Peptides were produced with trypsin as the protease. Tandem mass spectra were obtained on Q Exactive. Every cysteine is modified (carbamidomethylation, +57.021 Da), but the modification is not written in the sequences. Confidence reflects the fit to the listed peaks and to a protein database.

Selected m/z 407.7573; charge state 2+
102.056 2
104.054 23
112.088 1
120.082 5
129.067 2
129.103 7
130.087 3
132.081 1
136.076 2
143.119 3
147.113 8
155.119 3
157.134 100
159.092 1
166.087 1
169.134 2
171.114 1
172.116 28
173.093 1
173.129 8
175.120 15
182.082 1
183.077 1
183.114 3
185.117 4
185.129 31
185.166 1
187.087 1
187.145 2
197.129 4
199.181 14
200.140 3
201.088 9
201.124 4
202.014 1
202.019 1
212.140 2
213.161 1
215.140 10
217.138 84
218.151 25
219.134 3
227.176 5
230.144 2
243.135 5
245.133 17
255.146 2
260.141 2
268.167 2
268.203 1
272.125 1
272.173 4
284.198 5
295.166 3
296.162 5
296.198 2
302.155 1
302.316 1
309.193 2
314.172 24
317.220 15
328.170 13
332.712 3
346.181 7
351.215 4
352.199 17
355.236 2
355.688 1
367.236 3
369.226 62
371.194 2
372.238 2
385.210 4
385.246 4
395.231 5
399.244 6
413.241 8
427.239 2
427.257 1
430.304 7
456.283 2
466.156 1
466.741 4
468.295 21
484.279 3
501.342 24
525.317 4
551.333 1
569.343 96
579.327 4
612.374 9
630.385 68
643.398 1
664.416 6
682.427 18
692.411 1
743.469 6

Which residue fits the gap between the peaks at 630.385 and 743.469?
Taking the difference yields 113.084, in agreement with leucine or isoleucine (L/I), residue mass 113.084.

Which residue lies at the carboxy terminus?
K, that is, lysine.

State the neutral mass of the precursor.
First m/z − 1.00728, then × 2: 813.500 Da.

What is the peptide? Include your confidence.
ALEALVAK
Estimated probability: 0.99
Could also be: n/a

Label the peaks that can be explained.
102.056: immonium E, 129.103: y1-H2O, 130.087: y1-NH3, 147.113: y1, 157.134: a2, 185.129: b2, 200.140: y2-H2O, 201.124: y2-NH3, 218.151: y2, 284.198: ALV internal, 296.162: b3-H2O, 314.172: b3, 317.220: y3, 355.236: ALVA internal, 372.238: y7++, 385.210: b4, 399.244: prec-NH3++, 413.241: EALV internal, 427.257: LEAL internal, 430.304: y4, 501.342: y5, 612.374: y6-H2O, 630.385: y6, 743.469: y7

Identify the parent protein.
Aldo-keto reductase family 1 member A1 (AKR1A1, Q3ZCJ2), residues 146 to 153.